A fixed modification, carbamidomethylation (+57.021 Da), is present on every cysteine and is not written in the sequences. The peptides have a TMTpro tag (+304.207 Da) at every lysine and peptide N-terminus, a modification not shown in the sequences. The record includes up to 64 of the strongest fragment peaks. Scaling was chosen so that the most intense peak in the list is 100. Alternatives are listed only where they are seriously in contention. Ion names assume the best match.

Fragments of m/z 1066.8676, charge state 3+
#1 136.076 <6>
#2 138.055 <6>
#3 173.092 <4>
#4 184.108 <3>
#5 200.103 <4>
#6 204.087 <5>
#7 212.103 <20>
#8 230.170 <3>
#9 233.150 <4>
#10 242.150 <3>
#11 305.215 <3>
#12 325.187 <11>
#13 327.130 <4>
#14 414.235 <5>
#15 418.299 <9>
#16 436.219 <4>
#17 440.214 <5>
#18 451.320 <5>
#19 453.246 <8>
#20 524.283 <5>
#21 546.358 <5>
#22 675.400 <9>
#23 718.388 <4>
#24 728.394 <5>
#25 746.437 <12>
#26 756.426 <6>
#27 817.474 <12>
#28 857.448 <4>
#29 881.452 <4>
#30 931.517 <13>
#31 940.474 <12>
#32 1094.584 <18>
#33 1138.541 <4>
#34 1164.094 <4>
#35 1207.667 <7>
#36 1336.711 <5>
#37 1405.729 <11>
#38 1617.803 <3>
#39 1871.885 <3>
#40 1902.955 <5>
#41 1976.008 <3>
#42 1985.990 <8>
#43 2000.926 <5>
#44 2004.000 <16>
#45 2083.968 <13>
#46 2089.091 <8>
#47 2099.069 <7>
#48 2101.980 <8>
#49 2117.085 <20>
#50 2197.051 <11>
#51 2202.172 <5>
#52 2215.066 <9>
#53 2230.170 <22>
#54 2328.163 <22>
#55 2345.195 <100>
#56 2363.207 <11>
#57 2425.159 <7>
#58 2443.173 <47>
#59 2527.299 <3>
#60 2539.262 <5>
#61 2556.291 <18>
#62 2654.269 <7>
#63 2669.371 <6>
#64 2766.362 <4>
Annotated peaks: y2 = 233.150 | y7 = 756.426 | b1 = 418.299 | b2 = 546.358 | b3 = 675.400 | b4 = 746.437 | b5 = 817.474 | b6 = 931.517 | b7 = 1094.584 | b8 = 1207.667 | b9 = 1336.711 | b13 = 1871.885 | b14 = 2000.926 | b15 = 2101.980 | b16 = 2215.066 | b17 = 2328.163 | b18 = 2443.173 | b20 = 2654.269 | y4-H2O = 414.235 | b10-H3PO4 = 1405.729 | b12-H3PO4 = 1617.803 | b14-H3PO4 = 1902.955 | b15-H3PO4 = 2004.000 | b15-H2O = 2083.968 | b16-H3PO4 = 2117.085 | b16-H2O = 2197.051 | b17-H3PO4 = 2230.170 | b18-H3PO4 = 2345.195 | b18-H2O = 2425.159 | b20-H3PO4 = 2556.291 | b21-H3PO4 = 2669.371 | int(AT) = 173.092 | int(PN-CO) = 184.108 | int(QA) = 200.103 | int(PN) = 212.103 | int(LQ) = 242.150 | int(PNL) = 325.187 | int(DPN) = 327.130 | int(LDPN) = 440.214 | int(PNLQ) = 453.246 | int(PNLQA) = 524.283 | immonium Y = 136.076 | intact tag = 305.215
Proposed peptides:
  LQEAANYIES[Phospho]PDRETILDPNLQATL (confidence 98%)
Mods: phosphorylation on S10 | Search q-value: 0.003 | Protein: Neuron navigator 1 (Nav1, D4A5I4) | Position in protein: 2128-2152 | Species: Rattus norvegicus | Measured neutral mass: 3197.581 Da

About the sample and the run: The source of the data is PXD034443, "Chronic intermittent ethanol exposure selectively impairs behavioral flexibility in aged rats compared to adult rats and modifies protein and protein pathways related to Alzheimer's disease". Species: Rattus norvegicus. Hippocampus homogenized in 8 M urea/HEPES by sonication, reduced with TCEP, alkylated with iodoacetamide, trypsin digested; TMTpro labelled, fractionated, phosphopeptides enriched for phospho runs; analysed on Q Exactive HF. The proteins were cleaved with trypsin. The instrument in this experiment was Q Exactive HF.